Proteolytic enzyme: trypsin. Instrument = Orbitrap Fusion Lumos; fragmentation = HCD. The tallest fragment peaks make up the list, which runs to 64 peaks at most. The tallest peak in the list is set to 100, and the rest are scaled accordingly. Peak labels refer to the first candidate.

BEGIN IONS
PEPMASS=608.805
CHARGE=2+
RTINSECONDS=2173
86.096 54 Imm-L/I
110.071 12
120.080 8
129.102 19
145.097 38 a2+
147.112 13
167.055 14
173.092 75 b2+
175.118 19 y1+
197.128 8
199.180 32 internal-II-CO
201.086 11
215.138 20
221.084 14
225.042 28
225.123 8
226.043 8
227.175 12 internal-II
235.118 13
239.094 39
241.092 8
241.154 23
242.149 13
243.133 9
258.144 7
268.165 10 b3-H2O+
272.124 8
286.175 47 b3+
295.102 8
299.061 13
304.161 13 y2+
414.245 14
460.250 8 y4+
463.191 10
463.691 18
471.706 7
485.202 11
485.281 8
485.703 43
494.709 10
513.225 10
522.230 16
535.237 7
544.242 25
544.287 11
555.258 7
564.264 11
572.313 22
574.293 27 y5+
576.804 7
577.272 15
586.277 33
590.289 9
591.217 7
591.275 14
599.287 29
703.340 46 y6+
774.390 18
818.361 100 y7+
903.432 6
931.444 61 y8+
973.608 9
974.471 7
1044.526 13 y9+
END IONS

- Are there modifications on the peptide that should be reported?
  None.

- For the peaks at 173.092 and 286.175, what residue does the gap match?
  Gap: 113.083 | Match: leucine or isoleucine (L/I) | Residue mass: 113.084

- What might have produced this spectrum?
  TAIIDENGVER [90%]

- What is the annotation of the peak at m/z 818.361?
  The m/z 818.361 peak is y7+, meaning the last 7 residues (DENGVER), charge 1+.

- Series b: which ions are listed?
  b2 and b3.